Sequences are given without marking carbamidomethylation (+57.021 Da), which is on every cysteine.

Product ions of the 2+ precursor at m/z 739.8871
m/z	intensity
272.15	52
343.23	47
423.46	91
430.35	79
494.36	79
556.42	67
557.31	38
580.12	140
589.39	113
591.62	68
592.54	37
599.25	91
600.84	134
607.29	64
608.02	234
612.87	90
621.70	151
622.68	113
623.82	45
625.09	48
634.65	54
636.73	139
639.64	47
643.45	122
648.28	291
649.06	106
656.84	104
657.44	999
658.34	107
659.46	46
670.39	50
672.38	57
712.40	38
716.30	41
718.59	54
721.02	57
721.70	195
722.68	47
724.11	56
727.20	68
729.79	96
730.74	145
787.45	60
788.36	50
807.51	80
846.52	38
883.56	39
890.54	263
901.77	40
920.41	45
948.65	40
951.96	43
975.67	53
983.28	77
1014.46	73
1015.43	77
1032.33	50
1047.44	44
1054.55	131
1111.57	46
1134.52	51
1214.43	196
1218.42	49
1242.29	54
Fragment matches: 589.39 y5 | 846.52 y7 +TR | 975.67 y8 +E | 890.54 b7 | 1214.43 b10 +PNL | 608.02 b10++ | 657.44 b11++ +V | 600.84 y10-H2O++ | 716.30 b6-H2O | 730.74 precursor-H2O++
Candidate: IFNEETRPNLVF, probability 99%
Mods: none
Calculated monoisotopic mass: 1477.7565 Da
Intensity explained: 35%
Protein: Site-specific DNA-methyltransferase (FXB42_11295, A0A5D0WJY9)
Residues: 295-306
Species: Acetobacterium wieringae
Measured neutral mass: 1477.760 Da

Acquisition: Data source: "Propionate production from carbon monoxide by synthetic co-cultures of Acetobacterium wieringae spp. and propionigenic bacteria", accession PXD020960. Species listed for the study: Acetobacterium wieringae and Anaerotignum neopropionicum DSM 3847. Sample conditions: strain: Acetobacterium wieringae strain JM + Anaerotignum neopropionicum DSM 3847; material: cell pellet; treatment: carbon monoxide with 20 mM acetate; medium: basal medium with 1 mM formate, 0.1 g/L yeast extract, 20 mM acetate, CO/N2/CO2 (50:30:20) headspace; time: day 4; extract: SDS lysate, in-gel trypsin digest; fraction: gel slice 2. Proteolytic enzyme: trypsin. The instrument was LTQ Orbitrap, and the fragmentation method was CID. Fragment masses are of low resolution, good to about 0.5 m/z.